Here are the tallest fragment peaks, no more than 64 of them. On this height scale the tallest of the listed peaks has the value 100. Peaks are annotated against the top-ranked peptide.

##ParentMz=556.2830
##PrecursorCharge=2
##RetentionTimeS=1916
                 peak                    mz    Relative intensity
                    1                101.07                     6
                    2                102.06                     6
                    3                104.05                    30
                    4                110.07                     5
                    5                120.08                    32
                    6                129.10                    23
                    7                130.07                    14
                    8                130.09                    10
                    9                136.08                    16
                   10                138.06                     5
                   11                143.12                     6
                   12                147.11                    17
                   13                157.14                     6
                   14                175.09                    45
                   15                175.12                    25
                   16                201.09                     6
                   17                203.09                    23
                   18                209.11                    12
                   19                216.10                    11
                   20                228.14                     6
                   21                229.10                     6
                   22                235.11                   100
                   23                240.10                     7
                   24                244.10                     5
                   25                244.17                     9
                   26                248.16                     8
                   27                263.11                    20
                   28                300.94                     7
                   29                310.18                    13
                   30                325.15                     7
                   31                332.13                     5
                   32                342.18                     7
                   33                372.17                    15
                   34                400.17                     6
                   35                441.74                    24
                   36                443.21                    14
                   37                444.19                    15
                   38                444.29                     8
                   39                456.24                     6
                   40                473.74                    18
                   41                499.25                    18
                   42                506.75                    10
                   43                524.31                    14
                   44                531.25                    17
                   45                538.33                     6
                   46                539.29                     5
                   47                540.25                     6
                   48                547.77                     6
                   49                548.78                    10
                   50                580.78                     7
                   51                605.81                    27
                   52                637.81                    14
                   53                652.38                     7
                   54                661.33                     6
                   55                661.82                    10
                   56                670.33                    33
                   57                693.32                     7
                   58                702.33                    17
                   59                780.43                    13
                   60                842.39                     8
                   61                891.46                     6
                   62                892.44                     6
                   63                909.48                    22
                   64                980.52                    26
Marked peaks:
* 101.07 = Imm-Q
* 102.06 = Imm-E
* 104.05 = Imm-M
* 129.10 = y1-H2O+
* 130.09 = y1-NH3+
* 136.08 = Imm-Y
* 147.11 = y1+
* 175.09 = a2+
* 203.09 = b2+
* 310.18 = y2+
* 332.13 = b3+
* 524.31 = y4+
* 547.77 = precursor-NH3++
* 652.38 = y5+
* 780.43 = y6+
* 909.48 = y7+
* 980.52 = y8+
Best hit: MAEQQTLYK
Confidence: 0.99
Modifications: none | Intensity explained: 31% | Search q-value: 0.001 | Taxon: Leuconostoc gasicomitatum | Observed mass: 1110.551 Da | Order not fixed by the main ion series: T6-L7

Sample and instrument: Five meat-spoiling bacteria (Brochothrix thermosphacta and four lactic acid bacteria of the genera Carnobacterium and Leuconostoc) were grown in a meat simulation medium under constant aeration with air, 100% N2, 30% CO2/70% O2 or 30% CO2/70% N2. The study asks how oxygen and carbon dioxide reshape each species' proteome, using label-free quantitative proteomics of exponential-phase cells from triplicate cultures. Experimental condition: material: bacterial cells; medium: meat simulation medium; time: exponential growth phase. Proteolysis: trypsin. Tandem mass spectra were obtained on Q Exactive HF-X by means of HCD fragmentation.